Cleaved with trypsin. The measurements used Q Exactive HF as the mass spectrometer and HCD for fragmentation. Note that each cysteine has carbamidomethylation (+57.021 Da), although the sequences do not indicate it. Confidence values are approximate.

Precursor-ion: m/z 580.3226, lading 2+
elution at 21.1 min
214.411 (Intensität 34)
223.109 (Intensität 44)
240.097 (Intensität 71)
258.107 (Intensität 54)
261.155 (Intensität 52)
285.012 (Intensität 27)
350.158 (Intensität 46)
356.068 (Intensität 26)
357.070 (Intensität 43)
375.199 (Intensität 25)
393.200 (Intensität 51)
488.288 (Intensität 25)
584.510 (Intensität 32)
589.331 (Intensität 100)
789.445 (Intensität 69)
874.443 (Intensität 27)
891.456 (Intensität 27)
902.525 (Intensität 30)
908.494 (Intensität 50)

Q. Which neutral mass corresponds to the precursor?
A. 1158.631 Da, the result of (m/z minus 1.00728) times 2.

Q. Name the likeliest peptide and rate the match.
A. EQIK[Lactyl]TLNNK
Estimated confidence: 90%
Also possible: none

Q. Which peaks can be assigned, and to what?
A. y2 +NK at 261.155, y3 +N at 375.199, y4 +L at 488.288, y5 +T at 589.331, y6 +K[Lactyl] at 789.445, y7 +I at 902.525, b2 +EQ at 258.107, b2-H2O at 240.097

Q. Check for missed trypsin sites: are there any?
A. No site was missed.

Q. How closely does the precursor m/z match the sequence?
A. The calculated m/z is 580.3195, so the error is +5.3 ppm.